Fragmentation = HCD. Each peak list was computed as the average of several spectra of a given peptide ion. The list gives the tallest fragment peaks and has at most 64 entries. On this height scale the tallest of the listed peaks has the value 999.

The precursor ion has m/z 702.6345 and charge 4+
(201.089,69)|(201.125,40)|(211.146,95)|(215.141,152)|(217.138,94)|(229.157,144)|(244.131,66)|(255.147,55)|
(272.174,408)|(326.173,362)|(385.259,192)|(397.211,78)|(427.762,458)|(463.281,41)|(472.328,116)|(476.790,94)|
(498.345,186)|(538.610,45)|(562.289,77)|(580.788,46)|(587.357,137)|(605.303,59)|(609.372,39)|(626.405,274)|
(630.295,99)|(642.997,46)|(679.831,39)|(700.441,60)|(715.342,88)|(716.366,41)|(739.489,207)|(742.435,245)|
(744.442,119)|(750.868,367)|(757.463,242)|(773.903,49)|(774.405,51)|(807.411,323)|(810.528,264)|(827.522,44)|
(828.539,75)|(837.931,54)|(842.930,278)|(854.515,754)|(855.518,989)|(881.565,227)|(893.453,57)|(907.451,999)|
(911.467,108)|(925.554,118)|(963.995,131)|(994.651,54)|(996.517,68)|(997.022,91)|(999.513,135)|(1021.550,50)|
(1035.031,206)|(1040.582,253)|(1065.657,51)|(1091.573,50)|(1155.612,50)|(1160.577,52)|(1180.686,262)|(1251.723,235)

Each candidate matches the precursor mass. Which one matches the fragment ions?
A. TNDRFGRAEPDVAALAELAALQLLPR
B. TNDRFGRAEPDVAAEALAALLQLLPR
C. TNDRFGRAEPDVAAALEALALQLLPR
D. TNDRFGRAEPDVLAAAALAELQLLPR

A = TNDRFGRAEPDVAALAELAALQLLPR. The number of matched b and y ions is 23 for A, 15 for B, 19 for C and 14 for D.

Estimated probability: 99%
Explained peaks: internal-AE (201.089); internal-LP (211.146); y2-NH3 (255.147); y2 (272.174); y3 (385.259); y4 (498.345); b15 3+ (538.610); b16 3+ (562.289); b17 3+ (605.303); y5-NH3 (609.372); y5 (626.405); b11 2+ (630.295); b18 3+ (642.997); b12 2+ (679.831); y6 (739.489); b14 2+ (750.868); b15 2+ (807.411); y7 (810.528); b16 2+ (842.930); y8 (881.565); b17 2+ (907.451); b18 2+ (963.995); y9 (994.651); b19 2+ (999.513); b20 2+ (1035.031); b21 2+ (1091.573); b22 2+ (1155.612)